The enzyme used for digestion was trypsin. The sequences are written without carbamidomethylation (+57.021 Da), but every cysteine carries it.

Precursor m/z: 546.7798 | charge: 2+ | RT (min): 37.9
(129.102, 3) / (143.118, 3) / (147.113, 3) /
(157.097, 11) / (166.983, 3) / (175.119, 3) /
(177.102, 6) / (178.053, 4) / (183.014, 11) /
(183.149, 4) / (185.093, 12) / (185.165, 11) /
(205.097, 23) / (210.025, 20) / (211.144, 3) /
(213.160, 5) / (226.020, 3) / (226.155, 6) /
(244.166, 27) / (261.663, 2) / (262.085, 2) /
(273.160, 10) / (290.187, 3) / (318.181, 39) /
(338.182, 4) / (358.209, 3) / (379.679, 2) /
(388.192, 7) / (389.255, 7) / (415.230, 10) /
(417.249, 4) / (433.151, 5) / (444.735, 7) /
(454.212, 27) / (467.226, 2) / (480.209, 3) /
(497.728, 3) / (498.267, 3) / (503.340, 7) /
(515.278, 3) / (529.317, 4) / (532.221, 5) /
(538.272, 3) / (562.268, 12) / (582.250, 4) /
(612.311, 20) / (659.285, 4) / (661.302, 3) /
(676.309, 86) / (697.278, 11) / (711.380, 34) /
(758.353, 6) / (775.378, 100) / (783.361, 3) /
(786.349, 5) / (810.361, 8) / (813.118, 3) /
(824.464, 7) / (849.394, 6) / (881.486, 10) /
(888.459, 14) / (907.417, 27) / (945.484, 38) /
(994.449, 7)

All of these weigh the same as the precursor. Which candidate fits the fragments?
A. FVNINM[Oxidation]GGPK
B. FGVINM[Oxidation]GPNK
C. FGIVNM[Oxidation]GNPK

Candidate C: FGIVNM[Oxidation]GNPK.

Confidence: 0.99
Ions assigned:
mz,ion
775.38,y7
676.31,y6
318.18,b3
945.48,y9
711.38,y7-CH4SO
244.17,y2
205.10,b2
612.31,y6-CH4SO
888.46,y8
562.27,y5
185.17,int(IV-CO)
415.23,y4
881.49,y9-CH4SO
444.74,y8 2+
389.26,a4
388.19,y7 2+
824.46,y8-CH4SO
849.39,b8
177.10,a2
758.35,y7-NH3
226.16,y2-H2O
213.16,int(IV)
433.15,int(NM[Oxidation]GN)
659.29,y6-NH3
417.25,b4
147.11,y1
358.21,y3
661.30,b6-NH3
498.27,y5-CH4SO
129.10,y1-H2O
290.19,a3
262.09,int(NM[Oxidation])
379.68,y7-NH3 2+